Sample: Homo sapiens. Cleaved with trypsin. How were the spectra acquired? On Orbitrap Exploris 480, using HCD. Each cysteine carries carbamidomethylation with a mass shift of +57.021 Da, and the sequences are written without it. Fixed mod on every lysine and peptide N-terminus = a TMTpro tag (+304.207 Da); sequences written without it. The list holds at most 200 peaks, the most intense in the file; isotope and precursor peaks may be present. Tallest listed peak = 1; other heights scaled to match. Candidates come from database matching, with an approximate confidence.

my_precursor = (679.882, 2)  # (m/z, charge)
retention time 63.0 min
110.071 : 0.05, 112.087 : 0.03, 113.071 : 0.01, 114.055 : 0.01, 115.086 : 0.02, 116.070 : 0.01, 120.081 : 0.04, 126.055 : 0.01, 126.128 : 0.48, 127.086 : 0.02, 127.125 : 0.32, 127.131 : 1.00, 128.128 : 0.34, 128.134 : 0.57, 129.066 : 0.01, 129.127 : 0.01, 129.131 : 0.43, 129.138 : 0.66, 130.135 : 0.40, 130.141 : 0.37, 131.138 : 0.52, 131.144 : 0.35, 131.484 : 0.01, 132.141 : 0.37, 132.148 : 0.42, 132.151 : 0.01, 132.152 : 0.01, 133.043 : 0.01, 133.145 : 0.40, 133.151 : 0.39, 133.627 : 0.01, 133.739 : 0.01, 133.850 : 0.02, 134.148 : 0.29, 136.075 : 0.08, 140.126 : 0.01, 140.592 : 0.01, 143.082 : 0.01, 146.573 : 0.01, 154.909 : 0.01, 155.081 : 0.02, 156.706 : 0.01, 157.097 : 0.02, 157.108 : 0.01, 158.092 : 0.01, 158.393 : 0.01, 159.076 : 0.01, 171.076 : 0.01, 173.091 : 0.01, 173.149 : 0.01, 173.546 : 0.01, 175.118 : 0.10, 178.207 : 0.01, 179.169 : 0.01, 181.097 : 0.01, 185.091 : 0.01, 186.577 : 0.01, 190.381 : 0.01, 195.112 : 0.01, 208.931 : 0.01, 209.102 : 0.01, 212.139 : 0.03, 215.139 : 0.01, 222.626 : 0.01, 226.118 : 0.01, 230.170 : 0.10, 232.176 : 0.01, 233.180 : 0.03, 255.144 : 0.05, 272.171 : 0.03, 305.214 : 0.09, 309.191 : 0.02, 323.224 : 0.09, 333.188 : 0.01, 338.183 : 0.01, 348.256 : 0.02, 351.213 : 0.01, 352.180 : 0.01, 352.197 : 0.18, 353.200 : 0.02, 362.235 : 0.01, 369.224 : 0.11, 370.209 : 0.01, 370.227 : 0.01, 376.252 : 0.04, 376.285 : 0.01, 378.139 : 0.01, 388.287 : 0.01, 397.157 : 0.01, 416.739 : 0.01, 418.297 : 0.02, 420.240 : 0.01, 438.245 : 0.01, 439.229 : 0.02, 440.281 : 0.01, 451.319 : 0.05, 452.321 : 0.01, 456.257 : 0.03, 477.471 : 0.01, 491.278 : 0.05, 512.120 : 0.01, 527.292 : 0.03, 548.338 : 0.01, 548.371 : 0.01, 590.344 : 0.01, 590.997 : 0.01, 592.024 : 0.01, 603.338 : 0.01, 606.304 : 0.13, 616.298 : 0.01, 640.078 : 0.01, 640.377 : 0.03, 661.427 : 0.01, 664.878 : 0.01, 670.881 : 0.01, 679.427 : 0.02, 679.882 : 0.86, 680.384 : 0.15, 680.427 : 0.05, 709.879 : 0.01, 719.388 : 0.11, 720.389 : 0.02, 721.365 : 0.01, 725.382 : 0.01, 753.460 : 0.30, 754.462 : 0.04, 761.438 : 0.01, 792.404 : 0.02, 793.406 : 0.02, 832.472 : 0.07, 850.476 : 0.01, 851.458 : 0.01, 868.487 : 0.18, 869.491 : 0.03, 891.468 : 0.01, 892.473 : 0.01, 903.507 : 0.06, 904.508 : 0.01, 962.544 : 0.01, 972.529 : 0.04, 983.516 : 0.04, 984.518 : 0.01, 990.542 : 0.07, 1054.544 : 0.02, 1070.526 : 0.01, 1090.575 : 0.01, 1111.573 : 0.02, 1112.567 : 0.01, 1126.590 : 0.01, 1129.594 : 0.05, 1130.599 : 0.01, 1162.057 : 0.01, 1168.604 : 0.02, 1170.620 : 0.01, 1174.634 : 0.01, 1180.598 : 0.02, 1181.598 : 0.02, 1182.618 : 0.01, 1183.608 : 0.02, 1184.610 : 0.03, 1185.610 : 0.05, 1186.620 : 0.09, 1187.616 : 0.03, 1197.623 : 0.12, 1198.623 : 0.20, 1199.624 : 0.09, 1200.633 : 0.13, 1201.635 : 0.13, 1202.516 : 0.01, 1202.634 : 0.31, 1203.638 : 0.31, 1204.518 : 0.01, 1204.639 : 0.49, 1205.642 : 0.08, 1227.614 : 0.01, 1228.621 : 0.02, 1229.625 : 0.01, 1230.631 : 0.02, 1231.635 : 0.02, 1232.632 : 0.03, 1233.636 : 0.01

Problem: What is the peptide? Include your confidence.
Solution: ADDILASPPR (confidence 0.99)

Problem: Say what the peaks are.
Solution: reporter 127.131, parent^2 679.882, reporter 129.138, reporter 128.134, reporter 131.138, reporter 126.128, reporter 129.131, reporter 132.148, reporter 133.145, reporter 130.135, reporter 133.151, reporter 130.141, reporter 132.141, reporter 131.144, reporter 128.128, reporter 127.125, y7 753.460, reporter 134.148, y3-17 352.197, y8 868.487, parent^2 isotope 680.384, b3 606.304, y3 369.224, b4 719.388, y1 175.118, tag ion 305.214, b7 990.542, b5 832.472, b6 903.507, y2-17 255.144, b2 491.278, y7 isotope 754.462, b1 376.252, y9 983.516, b7-18 972.529, y6 640.377, y4 456.257, y8 isotope 869.491, immonium R-17 112.087, y5 527.292, y2 272.171, a1 348.256, y3-17 isotope 353.200, b4 isotope 720.389, y4-17 439.229, y1-17 158.092, parent-18^2 670.881, b6 isotope 904.508, y4-18 438.245, reporter 132.152, y9 isotope 984.518, a7 962.544, y3-18 351.213, y8-18 850.476, y1-18 157.108, y8-17 851.458, y3 isotope 370.227, reporter 129.127, reporter 132.151

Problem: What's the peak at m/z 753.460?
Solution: For m/z 753.460, the assignment is y7: the last 7 residues (ILASPPR), charge 1+.

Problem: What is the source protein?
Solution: Collagen alpha-1(XVIII) chain (COL18A1, P39060), residues 1533 to 1542.

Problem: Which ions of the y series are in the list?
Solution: y1, y2, y3, y4, y5, y6, y7, y8 and y9.

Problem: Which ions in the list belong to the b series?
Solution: b1, b2, b3, b4, b5, b6 and b7.